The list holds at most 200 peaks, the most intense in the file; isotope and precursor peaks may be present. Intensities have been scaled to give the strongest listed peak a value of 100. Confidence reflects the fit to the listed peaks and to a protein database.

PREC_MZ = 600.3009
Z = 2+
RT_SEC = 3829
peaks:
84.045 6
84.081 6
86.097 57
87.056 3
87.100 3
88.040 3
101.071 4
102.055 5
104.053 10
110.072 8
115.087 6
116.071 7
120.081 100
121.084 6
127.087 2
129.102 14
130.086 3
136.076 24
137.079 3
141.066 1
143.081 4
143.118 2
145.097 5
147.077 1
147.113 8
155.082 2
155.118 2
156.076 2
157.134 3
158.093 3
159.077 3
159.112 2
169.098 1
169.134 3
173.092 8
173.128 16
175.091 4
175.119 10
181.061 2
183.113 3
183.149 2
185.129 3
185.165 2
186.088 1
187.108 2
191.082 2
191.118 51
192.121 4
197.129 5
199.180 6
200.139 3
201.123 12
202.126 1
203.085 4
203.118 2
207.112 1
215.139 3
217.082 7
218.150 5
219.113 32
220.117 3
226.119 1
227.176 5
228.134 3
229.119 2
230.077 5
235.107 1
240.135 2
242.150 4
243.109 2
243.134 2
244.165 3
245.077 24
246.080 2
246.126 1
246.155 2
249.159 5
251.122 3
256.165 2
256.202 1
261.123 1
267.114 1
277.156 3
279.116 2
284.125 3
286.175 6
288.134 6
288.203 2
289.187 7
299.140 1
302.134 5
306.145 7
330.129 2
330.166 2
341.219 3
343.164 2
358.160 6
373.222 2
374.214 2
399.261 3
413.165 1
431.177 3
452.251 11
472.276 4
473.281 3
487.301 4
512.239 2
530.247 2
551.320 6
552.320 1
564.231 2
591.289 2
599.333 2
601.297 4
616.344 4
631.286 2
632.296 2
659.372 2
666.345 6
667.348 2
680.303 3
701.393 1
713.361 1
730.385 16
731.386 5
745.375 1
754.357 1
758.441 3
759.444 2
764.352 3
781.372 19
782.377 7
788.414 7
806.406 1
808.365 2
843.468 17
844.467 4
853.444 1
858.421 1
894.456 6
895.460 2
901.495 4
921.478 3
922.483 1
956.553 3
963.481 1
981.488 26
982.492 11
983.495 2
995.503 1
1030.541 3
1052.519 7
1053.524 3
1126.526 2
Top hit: FASLDDVYAAK (prob. 99%)
Modified residues: none
Error: +0.2 ppm
Bond coverage: 10 of 10
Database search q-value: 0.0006
Protein match: Large ribosomal subunit protein uL4 (GL50803_0017547, A8B7H8)
Residues: 244-254
Specificity: one end was not made by the enzyme
Peaks accounted for:
- 84.081: immonium K-NH3
- 86.097: immonium L/I
- 87.100: immonium L/I isotope
- 88.040: immonium D
- 115.087: int AA-CO
- 120.081: immonium F
- 121.084: immonium F isotope
- 129.102: y1-H2O
- 130.086: y1-NH3
- 136.076: immonium Y
- 137.079: immonium Y isotope
- 141.066: int AS-H2O
- 143.081: int AA
- 147.113: y1
- 159.077: int AS
- 191.118: a2
- 192.121: a2 isotope
- 200.139: y2-H2O
- 201.123: y2-NH3
- 202.126: y2-NH3 isotope
- 207.112: int YA-CO
- 218.150: y2
- 219.113: b2
- 220.117: b2 isotope
- 229.119: int LD
- 235.107: int YA
- 288.134: b3-H2O
- 289.187: y3
- 306.145: b3
- 330.129: int DDV
- 431.177: int SLDD
- 452.251: y4
- 551.320: y5
- 552.320: y5 isotope
- 591.289: precursor-H2O++
- 666.345: y6
- 667.348: y6 isotope
- 764.352: y7-NH3
- 781.372: y7
- 782.377: y7 isotope
- 894.456: y8
- 895.460: y8 isotope
- 963.481: y9-H2O
- 981.488: y9
- 982.492: y9 isotope
- 983.495: y9 2nd isotope
- 1052.519: y10
- 1053.524: y10 isotope

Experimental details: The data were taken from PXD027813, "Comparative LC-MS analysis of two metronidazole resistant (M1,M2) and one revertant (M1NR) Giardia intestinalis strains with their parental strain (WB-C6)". This one is from Giardia lamblia ATCC 50803. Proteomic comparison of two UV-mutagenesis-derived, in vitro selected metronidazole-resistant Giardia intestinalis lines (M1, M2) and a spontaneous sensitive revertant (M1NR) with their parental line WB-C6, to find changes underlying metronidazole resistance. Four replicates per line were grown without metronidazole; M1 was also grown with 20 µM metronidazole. Sample details: material: trophozoite cells; medium: TYI-S-33; strain: WB-C6; genotype: parental, metronidazole sensitive. Digestion: trypsin. The instrument was Q Exactive Plus, and the fragmentation method was HCD.